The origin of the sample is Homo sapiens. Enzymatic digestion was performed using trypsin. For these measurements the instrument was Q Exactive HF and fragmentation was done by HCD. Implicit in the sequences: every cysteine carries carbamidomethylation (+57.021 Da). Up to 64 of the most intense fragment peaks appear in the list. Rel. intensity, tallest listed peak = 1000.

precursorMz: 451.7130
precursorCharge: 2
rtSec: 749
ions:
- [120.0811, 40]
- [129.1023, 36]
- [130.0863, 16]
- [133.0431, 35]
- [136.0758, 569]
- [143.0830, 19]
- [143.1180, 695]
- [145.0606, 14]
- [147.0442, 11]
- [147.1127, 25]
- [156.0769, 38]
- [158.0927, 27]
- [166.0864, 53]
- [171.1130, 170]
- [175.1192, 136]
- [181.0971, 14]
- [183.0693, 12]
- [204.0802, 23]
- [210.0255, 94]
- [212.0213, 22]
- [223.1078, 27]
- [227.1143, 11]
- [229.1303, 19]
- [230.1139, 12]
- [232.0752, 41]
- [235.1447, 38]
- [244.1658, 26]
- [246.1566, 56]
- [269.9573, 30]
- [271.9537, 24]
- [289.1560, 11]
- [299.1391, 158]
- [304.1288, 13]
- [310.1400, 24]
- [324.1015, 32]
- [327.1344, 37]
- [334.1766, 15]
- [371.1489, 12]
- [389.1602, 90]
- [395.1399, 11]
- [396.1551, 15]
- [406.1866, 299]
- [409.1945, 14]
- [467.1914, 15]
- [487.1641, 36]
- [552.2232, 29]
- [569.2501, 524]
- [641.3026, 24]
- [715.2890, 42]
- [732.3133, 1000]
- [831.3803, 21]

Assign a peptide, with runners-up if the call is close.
{"AVYYCAR": "99%"}

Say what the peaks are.
175.1192 (y1), 246.1566 (y2), 406.1866 (y3), 569.2501 (y4), 732.3133 (y5), 831.3803 (y6), 171.1130 (b2), 334.1766 (b3), 158.0927 (y1-NH3), 229.1303 (y2-NH3), 389.1602 (y3-NH3), 552.2232 (y4-NH3), 715.2890 (y5-NH3), 143.1180 (a2), 204.0802 (internal CA-CO), 232.0752 (internal CA), 299.1391 (internal YY-CO), 324.1015 (internal YC), 327.1344 (internal YY), 395.1399 (internal YCA), 487.1641 (internal YYC), 133.0431 (C(cam) immonium), 136.0758 (Y immonium)

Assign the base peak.
Assignment for m/z 732.3133: y5, i.e. the last 5 residues (YYCAR), charge 1+.

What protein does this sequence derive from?
Immunoglobulin heavy variable 6-1 (IGHV6-1, A0A0B4J1U7), residues 115 to 121 (not unique: other genes encoding it, 33).

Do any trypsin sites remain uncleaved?
No, none.